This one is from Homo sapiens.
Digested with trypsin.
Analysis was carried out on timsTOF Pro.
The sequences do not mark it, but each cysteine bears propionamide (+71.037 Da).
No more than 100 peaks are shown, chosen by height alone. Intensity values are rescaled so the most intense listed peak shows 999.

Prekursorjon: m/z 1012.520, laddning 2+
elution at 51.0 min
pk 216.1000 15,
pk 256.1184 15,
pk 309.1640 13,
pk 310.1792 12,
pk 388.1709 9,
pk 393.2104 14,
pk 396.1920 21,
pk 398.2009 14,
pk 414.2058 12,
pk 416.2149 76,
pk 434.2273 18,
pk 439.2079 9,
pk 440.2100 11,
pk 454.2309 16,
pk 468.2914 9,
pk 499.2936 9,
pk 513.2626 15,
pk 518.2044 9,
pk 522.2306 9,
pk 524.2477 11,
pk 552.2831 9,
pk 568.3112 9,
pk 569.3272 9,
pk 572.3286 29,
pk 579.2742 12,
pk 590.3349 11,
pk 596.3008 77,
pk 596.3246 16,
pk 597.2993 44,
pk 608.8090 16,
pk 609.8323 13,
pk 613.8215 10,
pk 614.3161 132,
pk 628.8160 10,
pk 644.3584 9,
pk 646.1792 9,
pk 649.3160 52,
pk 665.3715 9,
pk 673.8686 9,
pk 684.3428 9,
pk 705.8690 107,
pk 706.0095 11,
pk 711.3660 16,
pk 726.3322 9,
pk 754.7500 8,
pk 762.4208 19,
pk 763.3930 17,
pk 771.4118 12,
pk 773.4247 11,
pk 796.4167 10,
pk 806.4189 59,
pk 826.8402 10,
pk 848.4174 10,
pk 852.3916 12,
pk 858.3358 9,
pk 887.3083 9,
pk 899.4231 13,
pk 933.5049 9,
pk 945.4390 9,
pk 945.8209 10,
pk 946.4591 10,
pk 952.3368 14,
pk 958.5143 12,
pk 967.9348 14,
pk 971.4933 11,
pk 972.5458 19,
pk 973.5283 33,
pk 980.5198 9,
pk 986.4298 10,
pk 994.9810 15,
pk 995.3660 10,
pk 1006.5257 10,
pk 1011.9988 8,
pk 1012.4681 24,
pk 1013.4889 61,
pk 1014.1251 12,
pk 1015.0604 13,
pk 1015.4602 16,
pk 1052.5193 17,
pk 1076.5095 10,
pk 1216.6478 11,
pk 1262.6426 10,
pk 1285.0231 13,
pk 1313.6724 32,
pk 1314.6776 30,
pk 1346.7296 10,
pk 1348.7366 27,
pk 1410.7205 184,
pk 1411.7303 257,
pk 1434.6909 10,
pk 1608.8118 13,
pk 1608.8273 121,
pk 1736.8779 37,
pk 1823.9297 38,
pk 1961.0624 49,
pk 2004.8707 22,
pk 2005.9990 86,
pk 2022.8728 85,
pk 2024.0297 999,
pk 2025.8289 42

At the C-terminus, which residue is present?
Lysine, written K.

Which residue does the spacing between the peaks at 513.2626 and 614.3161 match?
Delta = 101.0535; match: threonine (T) (residue mass 101.0477).

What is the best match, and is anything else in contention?
SLSQPTPPPM[Oxidation]PILSQSEAK (confidence 99%)

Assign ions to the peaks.
y4 (434.2273), y6 (649.3160), y9 (972.5458), y11 (1216.6478), y11²⁺ (608.8090), y12 (1313.6724), y13 (1410.7205), y13²⁺ (705.8690), y15 (1608.8273), y16 (1736.8779), y17 (1823.9297), b4 (416.2149), b5 (513.2626), b6 (614.3161), b7 (711.3660), b10 (1052.5193), b12 (1262.6426), y13-CH4SO (1346.7296), y13-CH4SO²⁺ (673.8686), y15-NH3²⁺ (796.4167), b4-H2O (398.2009), b6-H2O (596.3008), prec-CH4SO²⁺ (980.5198), prec (2024.0297), internal PTPP (393.2104), internal PPM[Oxidation]PI (552.2831), internal PPM[Oxidation]PIL (665.3715), b6-H2O isotope (597.2993), y12 isotope (1314.6776), y13 isotope (1411.7303)